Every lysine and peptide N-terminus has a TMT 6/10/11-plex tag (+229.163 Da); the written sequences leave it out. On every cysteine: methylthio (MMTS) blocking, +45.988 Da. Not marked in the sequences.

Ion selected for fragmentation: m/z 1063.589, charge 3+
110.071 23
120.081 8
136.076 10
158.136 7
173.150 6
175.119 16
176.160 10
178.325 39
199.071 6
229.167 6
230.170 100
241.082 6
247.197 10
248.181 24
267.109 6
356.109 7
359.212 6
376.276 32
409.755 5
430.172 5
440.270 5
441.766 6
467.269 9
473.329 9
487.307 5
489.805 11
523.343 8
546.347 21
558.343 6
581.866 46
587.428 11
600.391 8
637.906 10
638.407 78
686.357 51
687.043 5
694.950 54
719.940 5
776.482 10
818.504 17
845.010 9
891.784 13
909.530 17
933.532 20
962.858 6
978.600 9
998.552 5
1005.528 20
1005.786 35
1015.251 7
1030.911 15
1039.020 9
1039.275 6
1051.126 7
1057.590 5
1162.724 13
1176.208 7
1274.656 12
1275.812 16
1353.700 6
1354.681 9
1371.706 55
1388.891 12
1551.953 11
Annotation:
* 175.119 = y1 +R
* 818.504 = y5
* 409.755 = y5++
* 933.532 = y6 +D
* 467.269 = y6++
* 1274.656 = y9 +PED
* 1371.706 = y10 +P
* 686.357 = y10++
* 587.428 = b1 +K
* 440.270 = b3++ +YE
* 978.600 = b4 +V
* 489.805 = b4++
* 546.347 = b5++ +L
* 1162.724 = b6 +A
* 581.866 = b6++
* 1275.812 = b7 +L
* 638.407 = b7++
* 1388.891 = b8 +L
* 694.950 = b8++
* 1551.953 = b9 +Y
* 776.482 = b9++
* 845.010 = b10++ +H
* 909.530 = b11++ +E
* 1353.700 = y10-H2O
* 1354.681 = y10-NH3
* 1057.590 = p-H2O+++
* 267.109 = int(HE)
* 430.172 = int(YHE)
* 110.071 = immonium H
* 136.076 = immonium Y
* 230.170 = tag ion
Candidate: KYEVLALLYHEPPEDDKASQR (0.99)
PTMs: only the fixed ones; Formula: C136[13C]12H233N32[15N]3O42; Calculated mass: 3187.7486 Da; Intensity explained: 65%; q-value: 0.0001; Species: Mus musculus; Order taken from the database: Y2-E3, P13-D15, K17-Q20

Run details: The origin of the sample is Mus musculus. Conditions of this sample: strain: C57BL/6J; material: quadriceps muscle; extract: TiO2 phosphopeptide enrichment (acetyl-lysine flow-through); sex: male; mixed groups: young, aged, aged + Corylin, pooled reference. Protein digestion was performed with trypsin. These spectra were measured on Orbitrap Fusion Lumos.